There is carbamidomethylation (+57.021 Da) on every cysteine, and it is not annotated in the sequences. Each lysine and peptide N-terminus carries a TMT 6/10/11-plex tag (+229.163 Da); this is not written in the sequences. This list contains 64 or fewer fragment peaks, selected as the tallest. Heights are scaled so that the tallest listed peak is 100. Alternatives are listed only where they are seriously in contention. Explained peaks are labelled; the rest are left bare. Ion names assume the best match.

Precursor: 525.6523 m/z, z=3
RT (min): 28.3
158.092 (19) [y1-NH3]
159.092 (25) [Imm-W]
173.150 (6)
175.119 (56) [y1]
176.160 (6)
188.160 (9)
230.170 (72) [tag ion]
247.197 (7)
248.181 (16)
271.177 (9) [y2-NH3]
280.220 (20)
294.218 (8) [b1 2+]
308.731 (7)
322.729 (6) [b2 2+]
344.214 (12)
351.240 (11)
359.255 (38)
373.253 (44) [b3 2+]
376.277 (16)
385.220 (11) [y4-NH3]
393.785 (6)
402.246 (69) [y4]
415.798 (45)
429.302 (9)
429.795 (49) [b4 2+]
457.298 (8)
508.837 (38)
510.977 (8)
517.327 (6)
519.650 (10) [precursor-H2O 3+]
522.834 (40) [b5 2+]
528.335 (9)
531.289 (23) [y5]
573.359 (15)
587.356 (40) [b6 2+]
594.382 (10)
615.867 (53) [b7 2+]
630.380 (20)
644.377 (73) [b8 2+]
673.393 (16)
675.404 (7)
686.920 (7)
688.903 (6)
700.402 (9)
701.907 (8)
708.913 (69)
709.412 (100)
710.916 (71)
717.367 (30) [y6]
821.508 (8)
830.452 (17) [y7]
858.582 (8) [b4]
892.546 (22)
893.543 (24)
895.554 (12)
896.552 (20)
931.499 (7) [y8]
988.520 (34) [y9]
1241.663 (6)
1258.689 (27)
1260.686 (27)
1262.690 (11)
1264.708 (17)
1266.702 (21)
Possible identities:
1. KGTLWEGGIR (confidence 99%)
Modifications: only the fixed ones; Formula: C66[13C]8H121N17[15N]2O18; Theoretical neutral mass: 1573.9346 Da; Error: +0.3 ppm; Intensity explained: 46%; Protein match: Arylsulfatase B (Arsb, P50430); Position in protein: 313-322; Order not fixed by the main ion series: none

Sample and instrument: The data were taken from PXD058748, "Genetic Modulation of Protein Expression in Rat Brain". Derived from Rattus norvegicus. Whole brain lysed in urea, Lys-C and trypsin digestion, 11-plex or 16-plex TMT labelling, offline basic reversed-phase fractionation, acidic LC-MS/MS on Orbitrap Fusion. The sample: material: whole brain. The peptides result from digestion with trypsin. Data were collected with HCD fragmentation on Orbitrap Fusion.